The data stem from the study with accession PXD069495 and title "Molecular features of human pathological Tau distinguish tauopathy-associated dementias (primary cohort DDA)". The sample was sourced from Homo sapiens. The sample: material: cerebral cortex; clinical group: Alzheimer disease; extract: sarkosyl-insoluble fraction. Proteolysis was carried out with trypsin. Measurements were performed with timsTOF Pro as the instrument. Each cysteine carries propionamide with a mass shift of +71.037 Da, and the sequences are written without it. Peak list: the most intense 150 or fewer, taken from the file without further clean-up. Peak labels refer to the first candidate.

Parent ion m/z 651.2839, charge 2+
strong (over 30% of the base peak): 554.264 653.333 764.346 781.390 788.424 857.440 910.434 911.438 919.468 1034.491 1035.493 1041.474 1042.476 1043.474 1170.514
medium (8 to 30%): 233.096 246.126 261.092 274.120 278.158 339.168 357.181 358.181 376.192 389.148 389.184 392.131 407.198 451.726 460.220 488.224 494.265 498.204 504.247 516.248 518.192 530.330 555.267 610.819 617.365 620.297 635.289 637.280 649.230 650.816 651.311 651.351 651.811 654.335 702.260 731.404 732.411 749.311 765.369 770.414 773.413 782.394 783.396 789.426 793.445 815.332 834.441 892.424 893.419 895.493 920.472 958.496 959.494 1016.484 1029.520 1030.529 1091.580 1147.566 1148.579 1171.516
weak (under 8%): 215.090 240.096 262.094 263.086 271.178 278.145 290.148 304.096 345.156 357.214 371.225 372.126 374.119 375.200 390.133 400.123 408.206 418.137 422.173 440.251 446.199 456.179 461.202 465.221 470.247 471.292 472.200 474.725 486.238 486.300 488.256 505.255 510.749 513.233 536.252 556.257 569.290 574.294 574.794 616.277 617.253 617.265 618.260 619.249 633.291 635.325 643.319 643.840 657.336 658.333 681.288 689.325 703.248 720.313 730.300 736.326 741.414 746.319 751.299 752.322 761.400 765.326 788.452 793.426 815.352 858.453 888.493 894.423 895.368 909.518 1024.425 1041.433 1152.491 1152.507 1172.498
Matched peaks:
278.158: y2 +MK
407.198: y3 +E
554.264: y4 +F
653.333: y5 +V
781.390: y6 +Q
910.434: y7 +E
1041.474: y8 +M
1170.514: y9 +E
261.092: b2 +ME
392.131: b3 +M
649.230: b5 +EQ
895.368: b7 +VF
1024.425: b8 +E
389.184: y3-H2O
536.252: y4-H2O
635.325: y5-H2O
892.424: y7-H2O
1152.507: y9-H2O
374.119: b3-H2O
730.300: b6-H2O
233.096: a2
375.200: int. QVF
389.148: int. MEQ
390.133: int. EME
504.247: int. EQVF
518.192: int. EMEQ
262.094: b2 M+1
505.255: int. EQVF M+1
555.267: y4 M+1
654.335: y5 M+1
782.394: y6 M+1
783.396: y6 M+2
911.438: y7 M+1
1042.476: y8 M+1
1043.474: y8 M+2
1171.516: y9 M+1
Peptide call: MEMEQVFEMK
How sure: near certain, 99%
Runners-up: none found
Mods: none
Elemental formula: C55H88N12O18S3
Explained intensity: 40%
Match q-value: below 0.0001
Protein: Septin-7 (SEPTIN7, Q16181)
Termini: one end was not made by the enzyme